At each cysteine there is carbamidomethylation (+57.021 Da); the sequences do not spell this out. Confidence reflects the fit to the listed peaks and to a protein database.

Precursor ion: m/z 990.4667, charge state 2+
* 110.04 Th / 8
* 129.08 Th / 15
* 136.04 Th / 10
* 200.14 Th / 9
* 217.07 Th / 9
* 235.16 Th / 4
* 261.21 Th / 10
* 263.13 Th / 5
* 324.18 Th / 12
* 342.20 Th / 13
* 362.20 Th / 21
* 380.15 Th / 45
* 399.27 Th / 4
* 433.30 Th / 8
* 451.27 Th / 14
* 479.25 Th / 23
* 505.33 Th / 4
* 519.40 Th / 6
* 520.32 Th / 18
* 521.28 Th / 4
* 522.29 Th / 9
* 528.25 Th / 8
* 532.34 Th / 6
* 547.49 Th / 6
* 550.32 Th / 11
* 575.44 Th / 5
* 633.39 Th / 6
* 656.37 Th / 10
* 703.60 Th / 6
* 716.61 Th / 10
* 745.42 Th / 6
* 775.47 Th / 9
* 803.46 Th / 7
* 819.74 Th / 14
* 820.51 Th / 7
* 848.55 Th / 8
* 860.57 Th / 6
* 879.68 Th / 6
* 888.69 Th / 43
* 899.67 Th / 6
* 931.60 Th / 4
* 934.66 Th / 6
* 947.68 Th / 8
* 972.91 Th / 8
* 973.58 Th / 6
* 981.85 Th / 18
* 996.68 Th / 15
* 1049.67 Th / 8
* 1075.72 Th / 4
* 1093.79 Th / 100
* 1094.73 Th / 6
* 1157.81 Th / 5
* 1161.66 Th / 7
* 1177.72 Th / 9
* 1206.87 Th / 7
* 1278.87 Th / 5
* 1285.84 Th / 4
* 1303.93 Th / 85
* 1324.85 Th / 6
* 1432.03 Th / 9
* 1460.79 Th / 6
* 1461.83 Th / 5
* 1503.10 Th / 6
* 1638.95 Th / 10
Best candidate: GFHGEQFKDDWLSATGGK [99%]
Modified residues: none; Chemical formula: C89H126N24O28; Monoisotopic mass: 1978.9173 Da; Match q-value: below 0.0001
Labelled peaks:
261.21 y3
362.20 y4
433.30 y5
520.32 y6
633.39 y7
934.66 y9
1049.67 y10
1177.72 y11
1324.85 y12
1638.95 y15
888.69 y16^2
342.20 b3
399.27 b4
528.25 b5
656.37 b6
803.46 b7
931.60 b8
1161.66 b10
1460.79 b12
860.57 b15^2
129.08 y1-18
324.18 b3-18
775.47 a7
981.85 parent-18^2
110.04 imm H
521.28 y6 isotope
1461.83 b12 isotope

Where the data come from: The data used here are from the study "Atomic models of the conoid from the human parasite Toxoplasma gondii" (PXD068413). Source organism: Toxoplasma gondii. Digestion was done with trypsin. Spectra from Orbitrap Eclipse. The fragment scans are low resolution (about ±0.5 m/z).